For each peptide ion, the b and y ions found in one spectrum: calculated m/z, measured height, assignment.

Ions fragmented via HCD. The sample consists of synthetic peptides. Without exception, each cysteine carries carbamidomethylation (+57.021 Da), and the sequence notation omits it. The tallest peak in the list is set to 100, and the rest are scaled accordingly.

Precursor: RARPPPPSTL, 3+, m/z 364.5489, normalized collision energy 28
```text
480.7723 (88%) (b9++)
430.2485 (98%) (b8++)
386.7325 (34%) (b7++)
384.2466 (9%) (b3)
338.2061 (55%) (b6++)
289.6797 (100%) (b5++)
241.1533 (19%) (b4++)
233.1496 (22%) (y2)
192.6269 (6%) (b3++)
132.1019 (88%) (y1)
```

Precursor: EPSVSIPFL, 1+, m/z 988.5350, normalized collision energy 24
```text
859.4924 (1%) (y8)
857.4404 (5%) (b8)
762.4396 (1%) (y7)
710.3719 (2%) (b7)
675.4076 (1%) (y6)
613.3192 (100%) (b6)
576.3392 (3%) (y5)
500.2351 (9%) (b5)
489.3072 (8%) (y4)
413.2031 (7%) (b4)
376.2231 (48%) (y3)
314.1347 (1%) (b3)
279.1703 (1%) (y2)
227.1026 (1%) (b2)
```

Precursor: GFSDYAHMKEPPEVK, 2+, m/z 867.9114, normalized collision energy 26
```text
1489.6416 (8%) (b13)
1166.4935 (43%) (b10)
1165.6034 (9%) (y10)
1094.5663 (14%) (y9)
1037.4509 (12%) (b9)
957.5074 (22%) (y8)
909.3560 (18%) (b8)
826.4669 (14%) (y7)
794.8586 (44%) (b14++)
778.3155 (16%) (b7)
765.8665 (17%) (y13++)
745.3245 (16%) (b13++)
722.3505 (4%) (y12++)
698.3719 (15%) (y6)
664.8370 (18%) (y11++)
641.2566 (4%) (b6)
583.3054 (3%) (y10++)
569.3293 (100%) (y5)
547.7868 (8%) (y9++)
472.2766 (8%) (y4)
292.1292 (2%) (b3)
246.1812 (21%) (y2)
147.1128 (11%) (y1)
```

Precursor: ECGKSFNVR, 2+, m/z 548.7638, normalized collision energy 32
```text
967.4778 (2%) (y8)
922.4088 (2%) (b8)
807.4471 (60%) (y7)
750.4257 (12%) (y6)
622.3307 (100%) (y5)
562.2290 (2%) (b5)
535.2987 (26%) (y4)
484.2426 (47%) (y8++)
404.2272 (14%) (y7++)
388.2303 (11%) (y3)
375.7165 (6%) (y6++)
347.1020 (2%) (b3)
290.0805 (13%) (b2)
274.1874 (6%) (y2)
175.1190 (27%) (y1)
```

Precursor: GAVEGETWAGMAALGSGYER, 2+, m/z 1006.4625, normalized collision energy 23
```text
1469.6842 (26%) (y14)
1368.6365 (32%) (y13)
1344.6252 (26%) (b14)
1231.5413 (10%) (b13)
1182.5571 (80%) (y12)
1160.5040 (26%) (b12)
1111.5200 (100%) (y11)
1089.4669 (20%) (b11)
1054.4987 (27%) (y10)
942.4332 (8%) (y18++)
923.4581 (58%) (y9)
901.4050 (53%) (b9)
892.8990 (34%) (y17++)
852.4210 (48%) (y8)
830.3679 (28%) (b8)
828.3777 (8%) (y16++)
781.3839 (47%) (y7)
668.2998 (85%) (y6)
644.2886 (31%) (b7)
611.2784 (25%) (y5)
543.2409 (24%) (b6)
524.2463 (22%) (y4)
414.1983 (6%) (b5)
357.1768 (8%) (b4)
304.1616 (7%) (y2)
175.1190 (10%) (y1)
```